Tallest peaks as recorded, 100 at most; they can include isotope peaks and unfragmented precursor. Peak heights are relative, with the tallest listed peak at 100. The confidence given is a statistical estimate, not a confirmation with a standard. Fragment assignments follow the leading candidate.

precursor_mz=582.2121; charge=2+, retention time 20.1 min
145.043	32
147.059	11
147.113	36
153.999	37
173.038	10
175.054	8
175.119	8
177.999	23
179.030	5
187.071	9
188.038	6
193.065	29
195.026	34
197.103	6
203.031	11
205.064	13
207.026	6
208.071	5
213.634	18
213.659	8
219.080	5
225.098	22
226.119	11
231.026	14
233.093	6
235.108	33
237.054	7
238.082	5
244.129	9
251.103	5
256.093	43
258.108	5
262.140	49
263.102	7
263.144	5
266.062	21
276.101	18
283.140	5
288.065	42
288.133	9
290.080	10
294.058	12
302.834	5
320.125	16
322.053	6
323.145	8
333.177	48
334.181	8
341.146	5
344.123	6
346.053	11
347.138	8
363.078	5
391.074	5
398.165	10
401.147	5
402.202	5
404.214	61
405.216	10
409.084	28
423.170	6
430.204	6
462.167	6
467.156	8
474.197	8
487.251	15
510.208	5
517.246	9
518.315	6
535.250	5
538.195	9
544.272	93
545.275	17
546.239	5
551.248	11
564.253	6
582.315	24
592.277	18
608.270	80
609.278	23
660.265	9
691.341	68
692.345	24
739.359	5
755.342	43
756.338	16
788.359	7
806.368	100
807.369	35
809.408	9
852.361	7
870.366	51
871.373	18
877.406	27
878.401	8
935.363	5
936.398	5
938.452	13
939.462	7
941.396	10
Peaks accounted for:
y1 +K 147.113
y2 +D 262.140
y3 +A 333.177
y4 +A 404.214
y5 +M(+15.99) 551.248
y6 +G 608.270
y7 +F 755.342
y8 +D 870.366
y9 +A 941.396
b2 +C(+119.00)A 294.058
b3 +D 409.084
y2-H2O 244.129
y5-CH4SO 487.251
y6-CH4SO 544.272
y7-CH4SO 691.341
y8-CH4SO 806.368
y8-H2O 852.361
y9-CH4SO 877.406
b3-H2O 391.074
a1 195.026
a2 266.062
internal AAD 258.108
internal GM(+15.99)A 276.101
internal DFG 320.125
internal GM(+15.99)AA 347.138
internal FGM(+15.99)A 423.170
internal DFGM(+15.99) 467.156
y2+i 263.144
y3+i 334.181
y4+i 405.216
y6-CH4SO+i 545.275
y6+i 609.278
y7-CH4SO+i 692.345
y8-CH4SO+i 807.369
y8+i 871.373
Proposed peptide: C(+119.00)ADFGM(+15.99)AADK (prob. 0.90)
Theoretical neutral mass: 1162.4093 Da; Precursor error: +0.3 ppm; Intensity explained: 58%; Protein: Propionyl-CoA carboxylase beta chain, mitochondrial (PCCB, P05166); Protein positions: 90-99; Neutral mass: 1162.410 Da; Stretches of unproven order: none

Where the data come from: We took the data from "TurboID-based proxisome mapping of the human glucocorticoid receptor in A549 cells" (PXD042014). Sample origin: Homo sapiens. Proteins were proteolysed with trypsin. The spectra come from Q Exactive HF, and fragmentation was by HCD.